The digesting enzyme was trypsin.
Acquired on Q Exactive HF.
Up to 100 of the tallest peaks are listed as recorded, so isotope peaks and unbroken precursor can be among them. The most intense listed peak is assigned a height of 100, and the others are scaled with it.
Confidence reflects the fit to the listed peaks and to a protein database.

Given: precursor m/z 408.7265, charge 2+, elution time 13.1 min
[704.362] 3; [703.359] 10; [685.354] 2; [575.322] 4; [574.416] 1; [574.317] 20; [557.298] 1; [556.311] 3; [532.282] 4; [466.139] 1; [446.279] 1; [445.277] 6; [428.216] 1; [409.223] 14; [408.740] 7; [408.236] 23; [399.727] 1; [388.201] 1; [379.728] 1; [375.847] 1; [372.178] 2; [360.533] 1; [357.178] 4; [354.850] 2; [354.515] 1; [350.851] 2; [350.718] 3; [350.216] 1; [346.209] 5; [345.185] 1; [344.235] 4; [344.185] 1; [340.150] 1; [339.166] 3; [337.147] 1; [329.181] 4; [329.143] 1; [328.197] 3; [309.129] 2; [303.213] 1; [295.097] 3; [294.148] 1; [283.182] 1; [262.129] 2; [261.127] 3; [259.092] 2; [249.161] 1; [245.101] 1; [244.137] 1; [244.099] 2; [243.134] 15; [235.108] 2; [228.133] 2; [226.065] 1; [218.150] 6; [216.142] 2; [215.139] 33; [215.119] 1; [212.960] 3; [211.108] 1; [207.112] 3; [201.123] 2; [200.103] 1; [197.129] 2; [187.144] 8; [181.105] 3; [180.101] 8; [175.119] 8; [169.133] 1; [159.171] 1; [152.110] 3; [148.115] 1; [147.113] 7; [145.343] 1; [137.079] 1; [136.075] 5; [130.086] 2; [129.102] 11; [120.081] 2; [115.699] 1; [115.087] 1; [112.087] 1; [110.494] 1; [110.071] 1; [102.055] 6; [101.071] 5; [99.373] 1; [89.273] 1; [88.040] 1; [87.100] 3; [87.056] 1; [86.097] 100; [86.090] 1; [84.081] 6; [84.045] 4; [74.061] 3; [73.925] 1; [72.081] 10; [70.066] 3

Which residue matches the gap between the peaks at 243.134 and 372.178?
Observed 129.044, residue mass 129.043, matched to glutamate (E).

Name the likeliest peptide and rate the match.
LEEVQAK (high)

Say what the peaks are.
y1	147.113
y2	218.150
y3	346.209
y4	445.277
y5	574.317
y6	703.359
b2	243.134
b3	372.178
y1-H2O	129.102
y1-NH3	130.086
y2-NH3	201.123
y3-H2O	328.197
y3-NH3	329.181
y5-H2O	556.311
y5-NH3	557.298
y6-H2O	685.354
a2	215.139
a3	344.185
parent-H2O^2+	399.727
int. QA	200.103
int. VQ	228.133
int. EE	259.092
int. EVQ-H2O	339.166
int. EVQ	357.178
int. EVQA	428.216
immonium V	72.081
immonium E-H2O	84.045
immonium K-NH3	84.081
immonium L/I	86.097
immonium Q	101.071
immonium E	102.055
immonium L/I M+1	87.100
y1 M+1	148.115
a2 M+1	216.142
b2 M+1	244.137
y4 M+1	446.279
y5 M+1	575.322
y6 M+1	704.362

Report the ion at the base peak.
Identity of m/z 86.097: immonium L/I - the immonium ion of leucine or isoleucine.

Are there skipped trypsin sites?
Zero missed sites.

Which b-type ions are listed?
b2 and b3.